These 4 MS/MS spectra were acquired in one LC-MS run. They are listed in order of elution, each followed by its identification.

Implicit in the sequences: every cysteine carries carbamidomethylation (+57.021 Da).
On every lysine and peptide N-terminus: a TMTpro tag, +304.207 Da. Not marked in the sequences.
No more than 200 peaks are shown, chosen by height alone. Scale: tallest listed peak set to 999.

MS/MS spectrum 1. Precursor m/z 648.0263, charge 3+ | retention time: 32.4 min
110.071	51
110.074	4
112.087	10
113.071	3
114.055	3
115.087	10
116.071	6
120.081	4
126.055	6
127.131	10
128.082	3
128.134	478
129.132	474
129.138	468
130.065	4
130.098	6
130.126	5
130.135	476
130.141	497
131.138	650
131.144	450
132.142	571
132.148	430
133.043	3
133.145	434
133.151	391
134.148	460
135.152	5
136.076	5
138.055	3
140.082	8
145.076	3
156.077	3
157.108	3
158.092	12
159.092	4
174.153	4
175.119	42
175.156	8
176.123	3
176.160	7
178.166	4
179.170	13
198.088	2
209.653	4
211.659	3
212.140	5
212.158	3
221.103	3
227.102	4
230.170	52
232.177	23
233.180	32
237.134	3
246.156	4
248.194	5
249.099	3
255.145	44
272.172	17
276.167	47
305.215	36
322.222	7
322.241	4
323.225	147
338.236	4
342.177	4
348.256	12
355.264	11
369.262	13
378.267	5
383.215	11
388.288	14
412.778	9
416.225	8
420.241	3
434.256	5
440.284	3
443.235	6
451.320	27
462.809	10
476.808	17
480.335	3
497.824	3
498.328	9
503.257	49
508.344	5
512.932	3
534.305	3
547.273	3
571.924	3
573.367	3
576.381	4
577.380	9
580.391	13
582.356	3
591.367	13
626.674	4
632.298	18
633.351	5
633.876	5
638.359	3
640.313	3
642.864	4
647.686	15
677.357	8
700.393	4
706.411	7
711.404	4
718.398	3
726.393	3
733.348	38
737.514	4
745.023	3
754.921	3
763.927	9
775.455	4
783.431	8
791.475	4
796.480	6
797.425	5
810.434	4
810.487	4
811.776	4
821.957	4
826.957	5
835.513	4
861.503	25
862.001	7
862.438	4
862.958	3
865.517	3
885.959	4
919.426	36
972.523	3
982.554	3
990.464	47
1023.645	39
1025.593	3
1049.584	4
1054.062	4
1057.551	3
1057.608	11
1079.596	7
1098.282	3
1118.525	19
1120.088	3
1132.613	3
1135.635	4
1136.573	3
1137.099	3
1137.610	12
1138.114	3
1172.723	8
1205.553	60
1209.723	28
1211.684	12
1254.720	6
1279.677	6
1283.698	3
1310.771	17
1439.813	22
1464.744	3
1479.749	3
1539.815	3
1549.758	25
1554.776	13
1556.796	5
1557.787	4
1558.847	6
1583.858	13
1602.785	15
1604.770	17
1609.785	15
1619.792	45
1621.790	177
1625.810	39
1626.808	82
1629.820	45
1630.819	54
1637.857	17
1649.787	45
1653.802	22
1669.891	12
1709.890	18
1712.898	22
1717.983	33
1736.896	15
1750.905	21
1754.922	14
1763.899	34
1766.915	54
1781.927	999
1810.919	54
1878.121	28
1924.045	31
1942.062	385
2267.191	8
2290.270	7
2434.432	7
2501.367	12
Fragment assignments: y1 +R at 175.12, y2 +P at 272.17, y4 +GS at 416.23, y5 +S at 503.26, y6 +E at 632.30, y7 +T at 733.35, y8 +W at 919.43, y9 +A at 990.46, y10 +Q at 1118.53, y11 +S at 1205.55, b1 +K at 737.51, b1^2 at 369.26, b2^2 +S at 412.78, b3^2 +Q at 476.81, b4 +A at 1023.65, b5 +W at 1209.72, b6 +T at 1310.77, b7 +E at 1439.81, b8^2 +S at 763.93, b9 +G at 1583.86, y1-H2O at 157.11, y1-NH3 at 158.09, y2-NH3 at 255.15, y3-NH3 at 342.18, b7-H2O^2 at 711.40, b8-H2O^2 at 754.92, b9-H2O^2 at 783.43, precursor at 1942.06, Imm-R-NH3 at 112.09, Imm-W at 159.09, intact tag at 305.22, tag reporter at 127.13, tag reporter at 128.13, tag reporter at 129.13, tag reporter at 129.14, tag reporter at 130.14, tag reporter at 130.14, tag reporter at 131.14, tag reporter at 131.14, tag reporter at 132.14, tag reporter at 132.15, tag reporter at 133.15, tag reporter at 133.15, tag reporter at 134.15, tag reporter at 135.15, y1 M+1 at 176.12
Candidate sequences:
* KSQAWTESGSPR (almost certain, 99%)
Mass error: +0.3 ppm | Stretches of unproven order: none

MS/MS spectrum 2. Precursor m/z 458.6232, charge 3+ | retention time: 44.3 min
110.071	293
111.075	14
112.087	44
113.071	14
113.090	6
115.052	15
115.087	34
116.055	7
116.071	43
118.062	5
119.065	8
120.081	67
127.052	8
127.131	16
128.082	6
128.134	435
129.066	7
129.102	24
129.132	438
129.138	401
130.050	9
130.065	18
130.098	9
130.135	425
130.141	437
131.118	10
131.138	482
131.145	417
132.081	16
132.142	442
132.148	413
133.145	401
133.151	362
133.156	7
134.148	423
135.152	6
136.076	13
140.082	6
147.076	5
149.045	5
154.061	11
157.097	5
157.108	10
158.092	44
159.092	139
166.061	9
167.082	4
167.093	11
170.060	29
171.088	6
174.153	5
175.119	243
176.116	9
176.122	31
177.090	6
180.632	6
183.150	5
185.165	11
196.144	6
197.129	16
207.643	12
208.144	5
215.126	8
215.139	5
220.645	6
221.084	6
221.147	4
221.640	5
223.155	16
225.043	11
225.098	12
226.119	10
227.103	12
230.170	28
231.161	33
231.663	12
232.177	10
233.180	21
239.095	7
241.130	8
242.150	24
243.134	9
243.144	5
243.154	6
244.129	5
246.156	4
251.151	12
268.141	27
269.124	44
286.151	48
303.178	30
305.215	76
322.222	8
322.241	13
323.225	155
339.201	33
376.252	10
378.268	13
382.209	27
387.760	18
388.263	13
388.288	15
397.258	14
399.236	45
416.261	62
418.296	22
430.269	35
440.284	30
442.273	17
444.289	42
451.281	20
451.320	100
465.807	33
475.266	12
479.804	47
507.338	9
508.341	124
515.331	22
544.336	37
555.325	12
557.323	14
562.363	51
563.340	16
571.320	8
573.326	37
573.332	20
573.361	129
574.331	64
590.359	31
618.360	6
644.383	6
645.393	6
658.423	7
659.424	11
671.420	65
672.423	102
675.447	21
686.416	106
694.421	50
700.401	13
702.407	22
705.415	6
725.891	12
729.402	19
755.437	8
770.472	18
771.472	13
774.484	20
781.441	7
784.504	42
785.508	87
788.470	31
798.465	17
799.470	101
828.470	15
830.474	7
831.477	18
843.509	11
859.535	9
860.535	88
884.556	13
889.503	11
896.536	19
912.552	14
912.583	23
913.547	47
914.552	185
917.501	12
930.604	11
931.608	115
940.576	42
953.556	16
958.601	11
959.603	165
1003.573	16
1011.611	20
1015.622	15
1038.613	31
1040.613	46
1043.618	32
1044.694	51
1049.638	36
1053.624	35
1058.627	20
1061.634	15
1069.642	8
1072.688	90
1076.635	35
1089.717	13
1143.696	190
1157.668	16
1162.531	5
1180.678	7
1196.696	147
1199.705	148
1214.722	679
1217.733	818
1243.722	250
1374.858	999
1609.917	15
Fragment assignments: y1 +R at 175.12, y2 +Q at 303.18, y3 +L at 416.26, y4 +V at 515.33, y6 +VG at 671.42, y7 +L at 784.50, y8 +E at 913.55, b1^2 +R at 231.16, b2 +E at 590.36, b5 +LVG at 859.54, b5^2 at 430.27, b6 +V at 958.60, b6^2 at 479.80, y1-H2O at 157.11, y1-NH3 at 158.09, y2-NH3 at 286.15, y3-NH3 at 399.24, y5-NH3 at 555.33, b2-NH3 at 573.33, b3-NH3 at 686.42, a2 at 562.36, a3 at 675.45, a6 at 930.60, Imm-R-NH3 at 112.09, intact tag at 305.22, tag reporter at 127.13, tag reporter at 128.13, tag reporter at 129.13, tag reporter at 129.14, tag reporter at 130.14, tag reporter at 130.14, tag reporter at 131.14, tag reporter at 131.15, tag reporter at 132.14, tag reporter at 132.15, tag reporter at 133.15, tag reporter at 133.15, tag reporter at 133.16, tag reporter at 134.15, tag reporter at 135.15, Imm-R-NH3 M+1 at 113.09, y1 M+1 at 176.12, b1^2 M+1 at 231.66
Candidate sequences:
* RELVGVLQR (highly likely, 90%)
Mass error: +0.2 ppm | Stretches of unproven order: V4-G5

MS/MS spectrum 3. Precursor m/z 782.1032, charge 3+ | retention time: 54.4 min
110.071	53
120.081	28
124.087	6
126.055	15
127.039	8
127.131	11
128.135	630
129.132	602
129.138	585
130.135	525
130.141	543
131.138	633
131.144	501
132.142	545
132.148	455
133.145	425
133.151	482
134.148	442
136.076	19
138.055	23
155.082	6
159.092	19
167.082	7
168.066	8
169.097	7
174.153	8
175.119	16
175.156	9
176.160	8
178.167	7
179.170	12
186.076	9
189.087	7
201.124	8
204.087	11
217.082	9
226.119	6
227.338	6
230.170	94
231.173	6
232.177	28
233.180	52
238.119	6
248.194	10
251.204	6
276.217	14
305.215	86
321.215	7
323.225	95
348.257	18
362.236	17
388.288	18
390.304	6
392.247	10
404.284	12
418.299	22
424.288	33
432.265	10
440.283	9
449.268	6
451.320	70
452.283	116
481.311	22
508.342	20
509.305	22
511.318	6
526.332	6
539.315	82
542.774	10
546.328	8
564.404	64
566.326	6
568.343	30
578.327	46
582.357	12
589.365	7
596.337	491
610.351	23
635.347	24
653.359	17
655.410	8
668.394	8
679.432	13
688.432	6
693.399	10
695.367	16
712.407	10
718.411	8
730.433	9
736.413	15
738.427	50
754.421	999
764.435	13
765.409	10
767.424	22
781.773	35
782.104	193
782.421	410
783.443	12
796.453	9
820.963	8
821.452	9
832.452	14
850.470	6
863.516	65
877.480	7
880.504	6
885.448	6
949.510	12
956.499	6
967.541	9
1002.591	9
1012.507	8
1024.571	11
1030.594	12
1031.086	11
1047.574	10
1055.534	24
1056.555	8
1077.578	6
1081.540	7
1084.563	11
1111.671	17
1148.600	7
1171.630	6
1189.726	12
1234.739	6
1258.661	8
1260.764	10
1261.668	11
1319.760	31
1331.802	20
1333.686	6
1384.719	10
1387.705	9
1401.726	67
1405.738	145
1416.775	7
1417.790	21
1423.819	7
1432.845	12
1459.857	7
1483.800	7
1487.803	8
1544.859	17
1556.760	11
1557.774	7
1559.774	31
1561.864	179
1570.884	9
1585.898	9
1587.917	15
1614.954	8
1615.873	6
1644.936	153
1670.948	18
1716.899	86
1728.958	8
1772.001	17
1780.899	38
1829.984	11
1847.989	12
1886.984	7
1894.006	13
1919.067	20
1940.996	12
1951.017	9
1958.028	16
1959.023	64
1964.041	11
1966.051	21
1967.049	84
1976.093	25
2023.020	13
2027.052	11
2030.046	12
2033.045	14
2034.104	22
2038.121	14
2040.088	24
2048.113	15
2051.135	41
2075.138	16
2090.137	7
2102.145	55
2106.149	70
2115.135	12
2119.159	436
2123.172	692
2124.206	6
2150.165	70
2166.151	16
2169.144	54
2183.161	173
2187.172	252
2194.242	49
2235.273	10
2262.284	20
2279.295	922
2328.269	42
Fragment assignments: y1 +K at 451.32, y2 +L at 564.40, y3 +D at 679.43, y5 +PS at 863.52, y5^2 at 432.27, y8 +GLR at 1189.73, y9 +A at 1260.76, y10 +A at 1331.80, y11 +Q at 1459.86, y11^2 at 730.43, y12 +Q at 1587.92, b1 +G at 362.24, b2 +F at 509.31, b3 +T at 610.35, b5 +M[Oxidation]Q at 885.45, b14 at 1780.90, y6-NH3 at 1002.59, y12-NH3 at 1570.88, y13-CH4SO at 1670.95, y14-CH4SO at 1772.00, y15-CH4SO at 1919.07, y15-NH3 at 1966.05, b5-CH4SO at 821.45, b6-CH4SO at 949.51, b9-CH4SO at 1148.60, b11-CH4SO at 1417.79, b14-CH4SO at 1716.90, b15-CH4SO at 1829.98, a2 at 481.31, a3 at 582.36, precursor^3 at 782.10, Imm-F at 120.08, intact tag at 305.22, tag reporter at 127.13, tag reporter at 128.14, tag reporter at 129.13, tag reporter at 129.14, tag reporter at 130.14, tag reporter at 130.14, tag reporter at 131.14, tag reporter at 131.14, tag reporter at 132.14, tag reporter at 132.15, tag reporter at 133.15, tag reporter at 133.15, tag reporter at 134.15
Candidate sequences:
* GFTM[Oxidation]QQAAGLRPSDLK (highly likely, 90%)
Mass error: +0.5 ppm | Stretches of unproven order: G9-R11, P12-S13

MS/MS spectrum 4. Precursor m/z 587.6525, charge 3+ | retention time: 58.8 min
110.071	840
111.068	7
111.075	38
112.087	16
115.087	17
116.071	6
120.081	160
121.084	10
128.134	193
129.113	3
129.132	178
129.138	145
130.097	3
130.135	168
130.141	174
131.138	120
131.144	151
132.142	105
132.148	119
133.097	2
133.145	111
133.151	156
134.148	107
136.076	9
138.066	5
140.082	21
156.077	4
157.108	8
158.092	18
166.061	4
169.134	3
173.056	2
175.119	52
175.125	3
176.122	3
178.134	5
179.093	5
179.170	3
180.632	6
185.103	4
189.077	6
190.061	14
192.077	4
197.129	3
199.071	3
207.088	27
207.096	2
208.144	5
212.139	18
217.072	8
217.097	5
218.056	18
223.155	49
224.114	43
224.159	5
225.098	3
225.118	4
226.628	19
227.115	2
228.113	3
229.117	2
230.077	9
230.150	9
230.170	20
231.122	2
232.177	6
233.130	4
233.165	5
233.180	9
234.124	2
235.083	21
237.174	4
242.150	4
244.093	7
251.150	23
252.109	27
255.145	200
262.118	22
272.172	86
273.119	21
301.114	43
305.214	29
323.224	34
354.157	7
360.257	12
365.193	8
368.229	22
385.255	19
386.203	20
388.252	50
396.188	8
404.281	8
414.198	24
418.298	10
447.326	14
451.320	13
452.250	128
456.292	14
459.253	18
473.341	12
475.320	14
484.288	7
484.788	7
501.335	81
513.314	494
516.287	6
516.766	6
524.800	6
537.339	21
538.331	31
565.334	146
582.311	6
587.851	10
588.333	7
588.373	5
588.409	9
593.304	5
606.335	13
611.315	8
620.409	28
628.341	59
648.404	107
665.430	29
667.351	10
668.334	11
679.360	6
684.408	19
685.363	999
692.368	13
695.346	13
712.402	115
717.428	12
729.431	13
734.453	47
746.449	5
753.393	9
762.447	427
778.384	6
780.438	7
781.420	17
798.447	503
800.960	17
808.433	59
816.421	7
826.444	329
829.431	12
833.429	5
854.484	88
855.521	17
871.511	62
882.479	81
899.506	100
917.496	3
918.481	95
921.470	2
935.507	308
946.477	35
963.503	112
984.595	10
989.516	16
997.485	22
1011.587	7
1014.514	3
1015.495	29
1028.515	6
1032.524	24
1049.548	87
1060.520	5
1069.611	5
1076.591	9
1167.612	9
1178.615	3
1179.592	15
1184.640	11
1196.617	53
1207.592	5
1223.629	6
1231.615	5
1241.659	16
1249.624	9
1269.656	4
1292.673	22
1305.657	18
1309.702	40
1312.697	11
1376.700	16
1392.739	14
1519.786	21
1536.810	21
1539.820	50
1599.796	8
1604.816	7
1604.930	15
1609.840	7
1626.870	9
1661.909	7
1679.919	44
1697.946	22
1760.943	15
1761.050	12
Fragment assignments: y1 +R at 175.12, y2 +P at 272.17, y3 +L at 385.26, y4 +A at 456.29, y5 +G at 513.31, y6 +D at 628.34, y7 +G at 685.36, y8 +I at 798.45, y9 +H at 935.51, y10 +N at 1049.55, y11 +F at 1196.62, y12 +L at 1309.70, b1 +M[Oxidation] at 452.25, b2 +L at 565.33, b3 +F at 712.40, b4 +N at 826.44, b5 +H at 963.50, b6 +I at 1076.59, b9 +GDG at 1305.66, b10 +A at 1376.70, y1-H2O at 157.11, y1-NH3 at 158.09, y2-NH3 at 255.15, y3-NH3 at 368.23, y6-NH3 at 611.32, y7-H2O at 667.35, y7-NH3 at 668.33, y8-H2O at 780.44, y8-NH3 at 781.42, y9-H2O at 917.50, y9-NH3 at 918.48, y9-H2O^2 at 459.25, y10-NH3 at 1032.52, y10-NH3^2 at 516.77, y11-H2O at 1178.62, y11-NH3 at 1179.59, y12-NH3 at 1292.67, b2-CH4SO at 501.34, b3-CH4SO at 648.40, b4-CH4SO at 762.45, b4-H2O at 808.43, b5-CH4SO at 899.51, b5-NH3 at 946.48, b7-CH4SO at 1069.61, b8-CH4SO at 1184.64, b8-NH3 at 1231.62, b9-CH4SO at 1241.66, b10-CH4SO at 1312.70, a2 at 537.34, a3 at 684.41, precursor at 1760.94, int. GD at 173.06, int. HI-CO at 223.16, int. NH-CO at 224.11, int. GDG at 230.08, int. FN-CO at 234.12, int. GAL at 242.15, int. DGA at 244.09, int. HI at 251.15, int. NH at 252.11, int. FN at 262.12, int. GDGA at 301.11, int. NHI at 365.19, Imm-H at 110.07, Imm-R-NH3 at 112.09, Imm-F at 120.08, Imm-R at 129.11, intact tag at 305.21, tag reporter at 128.13, tag reporter at 129.13, tag reporter at 129.14, tag reporter at 130.14, tag reporter at 130.14, tag reporter at 131.14, tag reporter at 131.14, tag reporter at 132.14, tag reporter at 132.15, tag reporter at 133.15, tag reporter at 133.15, tag reporter at 134.15, Imm-H M+1 at 111.08, Imm-F M+1 at 121.08, y1 M+1 at 176.12, int. HI-CO M+1 at 224.16, int. NH-CO M+1 at 225.12
Candidate sequences:
* M[Oxidation]LFNHIGDGALPR (almost certain, 99%)
Mass error: -0.4 ppm | Stretches of unproven order: none

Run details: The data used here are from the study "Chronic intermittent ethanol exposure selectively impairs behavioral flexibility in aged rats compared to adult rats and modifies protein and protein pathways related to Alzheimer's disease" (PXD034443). Taxonomy: Rattus norvegicus. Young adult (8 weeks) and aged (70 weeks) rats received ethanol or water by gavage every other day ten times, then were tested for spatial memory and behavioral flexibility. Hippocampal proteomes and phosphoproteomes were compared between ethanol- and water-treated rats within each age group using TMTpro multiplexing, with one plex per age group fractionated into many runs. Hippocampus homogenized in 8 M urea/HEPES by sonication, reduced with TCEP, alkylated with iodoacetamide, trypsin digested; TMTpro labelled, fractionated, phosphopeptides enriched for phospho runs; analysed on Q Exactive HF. The sample: material: hippocampus; time: aged (70 weeks old at start); tmt mix: ethanol gavage and water gavage rats; fraction: 9. Protease for the digest: trypsin. Instrument: Q Exactive HF.